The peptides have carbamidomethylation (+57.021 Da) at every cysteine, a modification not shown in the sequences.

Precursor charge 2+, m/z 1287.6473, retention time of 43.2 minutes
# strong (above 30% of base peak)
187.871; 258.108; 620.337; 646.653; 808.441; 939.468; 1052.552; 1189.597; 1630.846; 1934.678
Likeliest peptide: AGELTTEEIDNIVHIMSTPTQFK
How sure: probable, 90%
Formula: C112H180N28O39S; Precursor mass error: +4.6 ppm; Explained intensity: 70%; Order not fixed by the main ion series: A1-E3, L4-I9, D10-V13, M16-T18, P19-K23
What each peak is:
m/z 258.108: b3
m/z 620.337: y5
m/z 939.468: y8
m/z 1052.552: y9
m/z 1189.597: y10
m/z 1630.846: y14

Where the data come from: The digesting enzyme was trypsin. Fragmentation was done with HCD.